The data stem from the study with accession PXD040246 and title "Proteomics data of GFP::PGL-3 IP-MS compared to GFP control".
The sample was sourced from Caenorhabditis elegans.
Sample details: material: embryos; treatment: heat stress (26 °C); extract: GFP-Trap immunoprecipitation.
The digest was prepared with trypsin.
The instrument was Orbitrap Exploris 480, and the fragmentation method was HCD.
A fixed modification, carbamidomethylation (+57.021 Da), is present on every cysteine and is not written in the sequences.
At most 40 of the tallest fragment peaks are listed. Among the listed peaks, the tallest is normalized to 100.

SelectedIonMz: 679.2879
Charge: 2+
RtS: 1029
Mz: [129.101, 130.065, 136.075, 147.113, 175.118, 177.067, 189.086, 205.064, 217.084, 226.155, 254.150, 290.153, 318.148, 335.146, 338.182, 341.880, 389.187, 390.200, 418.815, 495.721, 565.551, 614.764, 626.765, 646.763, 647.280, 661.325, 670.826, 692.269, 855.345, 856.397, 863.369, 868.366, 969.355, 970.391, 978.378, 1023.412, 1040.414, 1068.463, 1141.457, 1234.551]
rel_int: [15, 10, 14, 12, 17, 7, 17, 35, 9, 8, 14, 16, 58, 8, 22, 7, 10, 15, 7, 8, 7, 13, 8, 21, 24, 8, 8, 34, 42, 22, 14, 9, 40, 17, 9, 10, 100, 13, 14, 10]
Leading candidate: M[Oxidation]GIANYNNECR (prob. 0.99)
Monoisotopic mass: 1356.5551 Da | Precursor error: +4.5 ppm | Bond coverage: 7 of 10 | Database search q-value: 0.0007 | Protein match: Isoleucine--tRNA ligase, cytoplasmic (iars-1, Q21926) | Location: 113-123 | Species: Caenorhabditis elegans | Precursor neutral mass: 1356.561 Da | Residues the ladder does not order: M1-G2, N7-E9
Interpreted peaks: 136.075 [Y immonium] | 175.118 [y(1)] | 177.067 [a(2)] | 205.064 [b(2)] | 254.150 [b(3)-CH4SO] | 290.153 [a(3)] | 318.148 [b(3)] | 335.146 [y(2)] | 389.187 [b(4)] | 647.280 [parent-CH4SO++] | 692.269 [y(5)] | 855.345 [y(6)] | 1023.412 [b(9)] | 1040.414 [y(8)]